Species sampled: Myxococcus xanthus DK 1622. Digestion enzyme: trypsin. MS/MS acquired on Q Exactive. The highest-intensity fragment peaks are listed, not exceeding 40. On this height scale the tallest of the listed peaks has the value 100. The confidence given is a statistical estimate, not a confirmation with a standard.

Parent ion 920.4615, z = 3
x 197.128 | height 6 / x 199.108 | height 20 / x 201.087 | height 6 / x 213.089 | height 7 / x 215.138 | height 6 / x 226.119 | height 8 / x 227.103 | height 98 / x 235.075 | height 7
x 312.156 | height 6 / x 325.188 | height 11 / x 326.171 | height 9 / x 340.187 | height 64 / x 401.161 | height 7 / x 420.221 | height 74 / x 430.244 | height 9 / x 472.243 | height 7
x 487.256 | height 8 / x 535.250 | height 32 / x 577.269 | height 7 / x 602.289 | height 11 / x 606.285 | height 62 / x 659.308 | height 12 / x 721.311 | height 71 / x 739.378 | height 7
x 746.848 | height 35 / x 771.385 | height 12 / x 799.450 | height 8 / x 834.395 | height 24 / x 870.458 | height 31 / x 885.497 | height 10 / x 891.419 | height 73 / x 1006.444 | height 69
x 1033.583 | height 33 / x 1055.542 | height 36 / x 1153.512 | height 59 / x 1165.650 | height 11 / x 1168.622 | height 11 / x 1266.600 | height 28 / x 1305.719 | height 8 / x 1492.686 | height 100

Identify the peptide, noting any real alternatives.
AIADTLEGVQGIVPELFDGLDADGSTR
ID confidence: very strong, 99%
Also possible: -

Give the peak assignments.
197.128 (internal VP); 199.108 (internal PE-CO); 215.138 (internal TL); 227.103 (internal PE); 326.171 (internal VPE); 340.187 (internal PEL); 420.221 (y4); 472.243 (b5); 487.256 (internal PELF); 535.250 (y5); 606.285 (y6); 659.308 (internal PELFDG); 721.311 (y7); 746.848 (y14++); 771.385 (b8); 834.395 (y8); 870.458 (b9); 891.419 (y9); 1006.444 (y10); 1055.542 (b11); 1153.512 (y11); 1168.622 (b12); 1266.600 (y12); 1492.686 (y14)